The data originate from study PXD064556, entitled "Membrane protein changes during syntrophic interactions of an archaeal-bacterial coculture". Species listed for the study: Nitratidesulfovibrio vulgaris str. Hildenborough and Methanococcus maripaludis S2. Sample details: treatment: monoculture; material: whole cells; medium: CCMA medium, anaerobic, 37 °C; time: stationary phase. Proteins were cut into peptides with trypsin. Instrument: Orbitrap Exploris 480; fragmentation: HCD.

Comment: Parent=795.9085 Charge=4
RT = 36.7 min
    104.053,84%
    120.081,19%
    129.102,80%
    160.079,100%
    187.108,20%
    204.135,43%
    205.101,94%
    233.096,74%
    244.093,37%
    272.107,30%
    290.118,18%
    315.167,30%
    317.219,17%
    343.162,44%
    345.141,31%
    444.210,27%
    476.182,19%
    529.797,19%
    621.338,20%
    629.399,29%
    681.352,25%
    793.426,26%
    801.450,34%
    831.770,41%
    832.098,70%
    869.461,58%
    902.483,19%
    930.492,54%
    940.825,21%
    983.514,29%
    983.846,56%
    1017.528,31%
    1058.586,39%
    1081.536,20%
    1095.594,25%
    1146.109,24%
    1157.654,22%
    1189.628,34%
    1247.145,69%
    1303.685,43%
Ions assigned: 205.101 = a2; 104.053 = M immonium; 129.102 = y1-18; 233.096 = b2; 832.098 = y24^3+ iso1; 1247.145 = y24^2+; 869.461 = y25^3+; 983.846 = y29^3+ iso1; 930.492 = y10; 343.162 = internal GADV; 1303.685 = y25^2+; 204.135 = y2; 831.770 = y24^3+; 1058.586 = y11; 244.093 = internal GAD; 1189.628 = y23^2+; 801.450 = y9; 345.141 = internal TGAD; 272.107 = b3-18; 315.167 = internal KEG; 983.514 = y29^3+; 629.399 = y7; 793.426 = y23^3+; 1095.594 = y21^2+; 1146.109 = y22^2+; 1157.654 = y12; 940.825 = y27^3+; 187.108 = y2-17; 902.483 = y26^3+; 476.182 = b5; 529.797 = y11^2+; 120.081 = F immonium; 290.118 = b3; 317.219 = y3
Candidates:
#1 MTGADVIDSTSDDEKIVFVVKEGDIGAAIGK (confident)
Modified residues: none | Formula: C137H226N34O50S | Monoisotopic mass: 3179.5908 Da | Error: +4.4 ppm | Matched intensity: 86% | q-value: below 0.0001 | Observed mass: 3179.605 Da